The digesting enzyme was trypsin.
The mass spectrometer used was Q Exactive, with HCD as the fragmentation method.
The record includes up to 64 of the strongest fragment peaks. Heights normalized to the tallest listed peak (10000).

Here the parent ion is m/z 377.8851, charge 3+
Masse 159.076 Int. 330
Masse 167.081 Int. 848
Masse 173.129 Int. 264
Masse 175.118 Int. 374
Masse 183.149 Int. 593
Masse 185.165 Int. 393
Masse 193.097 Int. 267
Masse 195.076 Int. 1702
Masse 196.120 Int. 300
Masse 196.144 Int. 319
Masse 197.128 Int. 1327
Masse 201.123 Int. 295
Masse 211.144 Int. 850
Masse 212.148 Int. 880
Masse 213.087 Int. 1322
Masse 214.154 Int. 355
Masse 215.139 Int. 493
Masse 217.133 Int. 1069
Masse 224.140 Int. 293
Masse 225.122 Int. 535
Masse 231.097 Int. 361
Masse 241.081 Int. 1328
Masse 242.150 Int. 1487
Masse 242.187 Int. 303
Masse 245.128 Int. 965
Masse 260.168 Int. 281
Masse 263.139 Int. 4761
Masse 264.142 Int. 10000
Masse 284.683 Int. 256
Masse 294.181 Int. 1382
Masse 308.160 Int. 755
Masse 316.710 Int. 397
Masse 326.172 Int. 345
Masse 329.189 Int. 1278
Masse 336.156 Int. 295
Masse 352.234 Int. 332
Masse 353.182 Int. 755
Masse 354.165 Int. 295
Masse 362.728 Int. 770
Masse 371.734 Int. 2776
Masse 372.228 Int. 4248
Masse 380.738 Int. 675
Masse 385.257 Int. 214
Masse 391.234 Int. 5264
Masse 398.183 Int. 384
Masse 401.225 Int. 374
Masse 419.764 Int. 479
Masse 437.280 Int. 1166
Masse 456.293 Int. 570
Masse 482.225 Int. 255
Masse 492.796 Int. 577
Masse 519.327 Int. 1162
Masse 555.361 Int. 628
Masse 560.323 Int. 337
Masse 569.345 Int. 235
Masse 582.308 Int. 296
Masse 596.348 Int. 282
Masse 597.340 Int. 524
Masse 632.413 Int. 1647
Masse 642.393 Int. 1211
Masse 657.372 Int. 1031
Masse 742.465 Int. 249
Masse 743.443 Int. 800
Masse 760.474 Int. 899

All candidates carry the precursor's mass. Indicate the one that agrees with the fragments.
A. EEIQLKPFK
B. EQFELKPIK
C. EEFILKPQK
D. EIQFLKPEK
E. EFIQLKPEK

Best fit: A
Matched fragment ions of the b and y series: 10 for A, 0 for B, 2 for C, 0 for D and 1 for E.

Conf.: almost certain
Assignments: 294.181 is y2, 391.234 is y3, 196.120 is y3++, 519.327 is y4, 260.168 is y4++, 632.413 is y5, 316.710 is y5++, 760.474 is y6, 380.738 is y6++, 437.280 is y7++, 743.443 is y6-NH3, 372.228 is y6-NH3++, 492.796 is y8-H2O++, 241.081 is b2-H2O, 354.165 is b3-H2O, 482.225 is b4-H2O, 231.097 is a2